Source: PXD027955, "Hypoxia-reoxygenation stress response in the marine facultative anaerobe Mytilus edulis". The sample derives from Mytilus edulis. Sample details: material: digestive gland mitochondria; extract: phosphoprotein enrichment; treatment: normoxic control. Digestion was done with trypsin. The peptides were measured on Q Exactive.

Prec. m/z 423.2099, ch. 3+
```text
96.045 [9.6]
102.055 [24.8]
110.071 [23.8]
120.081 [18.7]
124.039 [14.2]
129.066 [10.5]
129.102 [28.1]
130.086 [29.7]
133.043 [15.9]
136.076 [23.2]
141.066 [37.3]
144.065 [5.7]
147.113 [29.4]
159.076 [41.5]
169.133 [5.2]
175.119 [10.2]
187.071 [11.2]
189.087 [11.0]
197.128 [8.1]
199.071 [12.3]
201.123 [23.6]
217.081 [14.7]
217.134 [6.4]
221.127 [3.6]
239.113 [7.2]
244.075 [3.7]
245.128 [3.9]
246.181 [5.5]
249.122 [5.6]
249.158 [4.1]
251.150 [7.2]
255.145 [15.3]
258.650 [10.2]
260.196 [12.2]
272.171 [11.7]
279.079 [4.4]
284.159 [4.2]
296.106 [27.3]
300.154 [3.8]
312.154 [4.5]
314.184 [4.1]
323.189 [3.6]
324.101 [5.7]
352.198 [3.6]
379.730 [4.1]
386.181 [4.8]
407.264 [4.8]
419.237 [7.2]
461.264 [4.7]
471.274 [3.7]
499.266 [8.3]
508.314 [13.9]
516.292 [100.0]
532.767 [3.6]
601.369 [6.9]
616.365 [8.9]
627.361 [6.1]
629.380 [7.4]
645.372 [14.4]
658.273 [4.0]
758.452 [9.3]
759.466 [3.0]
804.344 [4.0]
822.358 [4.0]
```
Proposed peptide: GEC[Carbamidomethyl]YLHTFLK (almost certain)
Mods: carbamidomethylation on C3 | Molecular formula: C58H86N14O16S | Monoisotopic mass: 1266.6067 Da | Mass error: +0.9 ppm | Matched intensity: 44% | Backbone bonds with an ion: 8 of 9 | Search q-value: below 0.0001 | Neutral mass: 1266.608 Da | Order taken from the database: G1-E2
Ions assigned:
m/z 159.076: a2
m/z 130.086: y1-NH3
m/z 147.113: y1
m/z 129.102: y1-H2O
m/z 102.055: immonium E
m/z 110.071: immonium H
m/z 136.076: immonium Y
m/z 120.081: immonium F
m/z 133.043: immonium C(cam)
m/z 645.372: y5
m/z 508.314: y4
m/z 260.196: y2
m/z 187.071: b2
m/z 758.452: y6
m/z 499.266: internal LHTF
m/z 627.361: y5-H2O
m/z 407.264: y3
m/z 386.181: internal HTF
m/z 461.264: y7(2+)
m/z 314.184: y5-H2O(2+)
m/z 379.730: y6(2+)
m/z 352.198: internal LHT
m/z 532.767: y8-NH3(2+)
m/z 323.189: y5(2+)